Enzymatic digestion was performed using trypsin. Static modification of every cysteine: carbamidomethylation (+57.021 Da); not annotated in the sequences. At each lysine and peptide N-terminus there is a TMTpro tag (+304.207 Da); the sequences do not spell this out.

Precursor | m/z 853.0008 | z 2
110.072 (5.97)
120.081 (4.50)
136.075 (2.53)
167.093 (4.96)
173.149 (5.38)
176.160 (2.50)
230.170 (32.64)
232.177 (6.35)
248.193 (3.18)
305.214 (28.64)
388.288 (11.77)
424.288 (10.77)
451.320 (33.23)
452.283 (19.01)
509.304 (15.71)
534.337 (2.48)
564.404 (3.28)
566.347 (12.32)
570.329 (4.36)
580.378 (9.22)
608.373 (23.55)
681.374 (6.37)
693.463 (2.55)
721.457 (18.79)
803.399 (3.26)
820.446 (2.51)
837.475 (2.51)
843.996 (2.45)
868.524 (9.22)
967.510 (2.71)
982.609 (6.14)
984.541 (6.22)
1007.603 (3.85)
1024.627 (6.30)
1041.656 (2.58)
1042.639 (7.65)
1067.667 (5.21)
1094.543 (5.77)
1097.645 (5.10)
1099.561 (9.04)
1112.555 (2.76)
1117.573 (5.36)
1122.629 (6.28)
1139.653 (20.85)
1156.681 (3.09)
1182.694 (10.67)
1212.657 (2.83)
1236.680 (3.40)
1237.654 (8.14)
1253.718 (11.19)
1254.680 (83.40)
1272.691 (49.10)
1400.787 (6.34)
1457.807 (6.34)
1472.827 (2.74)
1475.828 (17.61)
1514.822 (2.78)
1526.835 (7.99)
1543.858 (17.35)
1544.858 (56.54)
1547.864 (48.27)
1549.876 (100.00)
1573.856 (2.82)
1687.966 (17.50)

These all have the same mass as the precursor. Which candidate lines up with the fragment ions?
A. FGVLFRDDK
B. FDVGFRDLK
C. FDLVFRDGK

A fits best. Matching the b and y ions to the spectrum gives 15 for A, 6 for B and 4 for C.

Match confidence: 99%
Peak annotations:
- immonium F, 120.081
- tag ion, 305.214
- a1, 424.288
- y1, 451.320
- b1, 452.283
- b2, 509.304
- y2, 566.347
- b7^2+, 570.329
- a3, 580.378
- b3, 608.373
- y3, 681.374
- a4, 693.463
- b4, 721.457
- y4-NH3, 820.446
- y4, 837.475
- prec-H2O^2+, 843.996
- b5, 868.524
- y5-NH3, 967.510
- y5, 984.541
- b6-NH3, 1007.603
- b6, 1024.627
- b7-NH3, 1122.629
- b7, 1139.653
- b8-H2O, 1236.680
- b8-NH3, 1237.654
- y8, 1253.718
- b8, 1254.680